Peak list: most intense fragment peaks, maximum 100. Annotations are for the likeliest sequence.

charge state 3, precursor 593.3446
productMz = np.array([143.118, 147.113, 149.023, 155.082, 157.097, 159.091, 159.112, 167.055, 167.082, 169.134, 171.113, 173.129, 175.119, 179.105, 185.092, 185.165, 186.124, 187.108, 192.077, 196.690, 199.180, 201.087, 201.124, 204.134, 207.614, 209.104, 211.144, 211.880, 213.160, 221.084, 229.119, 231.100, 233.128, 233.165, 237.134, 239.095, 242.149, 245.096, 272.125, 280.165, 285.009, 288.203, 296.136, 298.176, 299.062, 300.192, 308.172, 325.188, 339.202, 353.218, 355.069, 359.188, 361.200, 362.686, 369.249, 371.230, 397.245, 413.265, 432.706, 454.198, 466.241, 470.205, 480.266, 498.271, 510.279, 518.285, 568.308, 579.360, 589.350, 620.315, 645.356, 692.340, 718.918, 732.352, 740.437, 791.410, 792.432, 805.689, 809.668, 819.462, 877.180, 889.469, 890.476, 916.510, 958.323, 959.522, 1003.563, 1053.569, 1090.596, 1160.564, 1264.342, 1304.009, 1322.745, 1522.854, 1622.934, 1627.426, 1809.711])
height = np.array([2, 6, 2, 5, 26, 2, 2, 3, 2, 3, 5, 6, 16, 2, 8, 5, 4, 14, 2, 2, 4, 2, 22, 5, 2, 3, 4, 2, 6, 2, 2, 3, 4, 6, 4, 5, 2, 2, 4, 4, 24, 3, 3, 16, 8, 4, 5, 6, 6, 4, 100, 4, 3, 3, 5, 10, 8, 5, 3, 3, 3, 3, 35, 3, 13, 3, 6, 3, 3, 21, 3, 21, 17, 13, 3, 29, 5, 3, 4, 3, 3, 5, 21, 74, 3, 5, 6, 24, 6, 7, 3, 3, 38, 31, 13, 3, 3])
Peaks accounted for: {"y(1) +K": 147.113, "y(2) +G": 204.134, "y(3)²⁺ +L": 159.112, "y(8)": 819.462, "y(9) +P": 916.510, "y(10) +H": 1053.569, "y(13) +VAV": 1322.745, "y(15) +SL": 1522.854, "b(2) +GV": 157.097, "y(2)-H2O": 186.124, "y(2)-NH3": 187.108, "y(3)-NH3": 300.192, "y(4)-NH3²⁺": 201.124, "y(10)-H2O²⁺": 518.285, "y(11)-NH3²⁺": 568.308, "b(4)-H2O": 325.188, "int. AVH": 308.172, "int. SLVA": 371.230}
Interpretation: GVVSLVAVHPSTVNTLGK, 99%
Modified residues: none
Formula: C79H136N22O24
Calculated mass: 1777.0098 Da
Share of listed intensity explained: 32%
Bonds covered: 9 of 17
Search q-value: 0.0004
Organism: Mus musculus
Observed mass: 1777.012 Da

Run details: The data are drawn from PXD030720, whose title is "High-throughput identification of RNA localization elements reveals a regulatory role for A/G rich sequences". Species of origin: Mus musculus. Recorded for this sample: material: RNA pull-down eluate from differentiated neuronal cell lysate; extract: desthiobiotinylated RNA affinity purification. Digestion enzyme: trypsin. Analysis was carried out on Q Exactive HF. Fragments with a clear isotope pattern were recalculated as singly charged ions.